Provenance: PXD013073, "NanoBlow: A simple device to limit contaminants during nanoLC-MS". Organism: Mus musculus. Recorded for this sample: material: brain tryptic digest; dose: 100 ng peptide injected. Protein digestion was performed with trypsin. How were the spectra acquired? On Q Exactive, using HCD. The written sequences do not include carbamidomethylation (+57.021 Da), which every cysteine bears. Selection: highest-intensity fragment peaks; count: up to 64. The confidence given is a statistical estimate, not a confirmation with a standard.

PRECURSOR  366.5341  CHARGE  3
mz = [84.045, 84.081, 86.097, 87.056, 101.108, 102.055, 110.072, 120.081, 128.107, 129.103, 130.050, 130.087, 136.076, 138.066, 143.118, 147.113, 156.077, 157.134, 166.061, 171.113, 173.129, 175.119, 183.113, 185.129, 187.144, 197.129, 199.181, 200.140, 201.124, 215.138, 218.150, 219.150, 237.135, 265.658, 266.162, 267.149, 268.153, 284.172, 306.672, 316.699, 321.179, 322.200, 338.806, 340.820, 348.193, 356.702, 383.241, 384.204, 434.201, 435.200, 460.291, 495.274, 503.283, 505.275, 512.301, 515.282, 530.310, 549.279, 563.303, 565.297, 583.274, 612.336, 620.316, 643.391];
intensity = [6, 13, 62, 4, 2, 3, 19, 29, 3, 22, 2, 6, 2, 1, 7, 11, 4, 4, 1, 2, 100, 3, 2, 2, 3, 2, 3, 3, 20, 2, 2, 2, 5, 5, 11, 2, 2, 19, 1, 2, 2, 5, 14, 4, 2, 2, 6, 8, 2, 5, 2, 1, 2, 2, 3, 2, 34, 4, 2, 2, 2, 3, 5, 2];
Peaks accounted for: 84.05 imm E-H2O, 84.08 imm K-NH3, 86.10 imm L/I, 101.11 imm K, 102.06 a1, 129.10 y1-H2O, 130.09 y1-NH3, 147.11 y1, 200.14 y2-H2O, 201.12 y2-NH3, 218.15 y2, 306.67 y6^2, 515.28 y5, 565.30 b5-H2O, 612.34 y6
Sequence: EDIKPPAEAK
ID confidence: fairly high, 90%
PTMs: none | Chemical formula: C48H80N12O17 | Calculated monoisotopic mass: 1096.5764 Da | Explained intensity: 30% | Protein match: Neurofilament heavy polypeptide (Nefh, P19246) | Position in protein: 799-808 | Protein's organism: Mus musculus | Order not shown by the fragments: E1-K4, P6-E8